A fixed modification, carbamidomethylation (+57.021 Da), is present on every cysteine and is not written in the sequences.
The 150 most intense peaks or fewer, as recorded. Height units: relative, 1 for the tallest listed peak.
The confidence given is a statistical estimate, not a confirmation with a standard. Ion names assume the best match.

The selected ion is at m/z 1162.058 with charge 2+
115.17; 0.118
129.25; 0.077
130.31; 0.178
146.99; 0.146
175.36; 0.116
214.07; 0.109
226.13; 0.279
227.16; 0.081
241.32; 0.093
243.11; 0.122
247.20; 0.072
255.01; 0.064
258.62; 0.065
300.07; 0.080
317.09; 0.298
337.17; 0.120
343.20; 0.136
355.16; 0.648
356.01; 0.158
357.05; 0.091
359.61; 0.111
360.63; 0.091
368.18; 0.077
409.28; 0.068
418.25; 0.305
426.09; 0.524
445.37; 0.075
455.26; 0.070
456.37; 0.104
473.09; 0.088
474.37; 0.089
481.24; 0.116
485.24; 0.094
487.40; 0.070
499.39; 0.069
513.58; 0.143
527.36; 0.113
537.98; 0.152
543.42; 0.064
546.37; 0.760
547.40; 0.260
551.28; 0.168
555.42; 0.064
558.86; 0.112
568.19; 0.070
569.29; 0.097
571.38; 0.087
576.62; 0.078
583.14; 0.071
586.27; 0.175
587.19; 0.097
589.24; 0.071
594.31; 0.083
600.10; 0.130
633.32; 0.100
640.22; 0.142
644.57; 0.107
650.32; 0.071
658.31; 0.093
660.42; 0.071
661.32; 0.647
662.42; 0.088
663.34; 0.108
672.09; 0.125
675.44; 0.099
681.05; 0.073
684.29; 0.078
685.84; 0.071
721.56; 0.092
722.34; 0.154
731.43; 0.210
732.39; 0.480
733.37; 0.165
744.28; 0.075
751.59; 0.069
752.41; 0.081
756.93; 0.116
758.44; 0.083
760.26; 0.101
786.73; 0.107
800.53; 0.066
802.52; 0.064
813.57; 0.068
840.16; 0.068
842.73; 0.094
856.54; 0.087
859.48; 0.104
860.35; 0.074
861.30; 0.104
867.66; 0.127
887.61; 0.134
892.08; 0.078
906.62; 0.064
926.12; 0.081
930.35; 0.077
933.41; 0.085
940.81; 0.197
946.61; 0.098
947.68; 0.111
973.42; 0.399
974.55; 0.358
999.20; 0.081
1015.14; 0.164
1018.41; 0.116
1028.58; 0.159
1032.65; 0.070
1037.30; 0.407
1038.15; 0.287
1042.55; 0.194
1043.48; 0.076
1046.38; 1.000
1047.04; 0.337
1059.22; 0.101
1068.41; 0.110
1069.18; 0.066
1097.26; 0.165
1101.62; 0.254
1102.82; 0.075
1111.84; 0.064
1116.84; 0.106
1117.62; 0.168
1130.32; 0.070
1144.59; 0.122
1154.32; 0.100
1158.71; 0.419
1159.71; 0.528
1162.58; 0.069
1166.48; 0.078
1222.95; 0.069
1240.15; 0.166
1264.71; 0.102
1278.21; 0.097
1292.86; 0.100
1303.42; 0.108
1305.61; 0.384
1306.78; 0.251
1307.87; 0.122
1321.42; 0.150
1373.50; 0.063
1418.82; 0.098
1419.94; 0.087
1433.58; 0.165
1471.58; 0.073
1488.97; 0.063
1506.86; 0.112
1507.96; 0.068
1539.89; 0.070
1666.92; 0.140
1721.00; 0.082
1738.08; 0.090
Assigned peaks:
146.99,y1
243.11,y2-NH3
317.09,y3
418.25,y4
546.37,y6
547.40,y6 M+1
551.28,y11 2+
569.29,b5-H2O
640.22,b6-H2O
658.31,b6
661.32,y7
662.42,y7 M+1
732.39,y8
733.37,y8 M+1
933.41,y18 2+
973.42,y10
1018.41,b9
1046.38,y20 2+
1101.62,y11
1158.71,y12
1305.61,y13
1306.78,y13 M+1
1418.82,y14
1419.94,y14 M+1
Possible sequences:
- MTPQEACSLFGQLQAN(+0.98)GATGIK (prob. 95%)
Elemental formula: C98H159N27O34S2
Calculated monoisotopic mass: 2322.0984 Da
Taxon: Methylorubrum extorquens
Precursor neutral mass: 2322.101 Da
Stretches of unproven order: M1-T2, P3-Q4, E5-A6, C7-S8, L13-Q14, G17-A18, G20-I21

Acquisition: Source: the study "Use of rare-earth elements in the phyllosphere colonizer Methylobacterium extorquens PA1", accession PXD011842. The biological source of the sample is Methylorubrum extorquens PA1. Sample details: strain: PA1; material: bacterial cells. Enzymatic digestion was performed using trypsin. Run on Orbitrap Fusion, fragmented with HCD. MS2 resolution: low (0.5 m/z tolerance).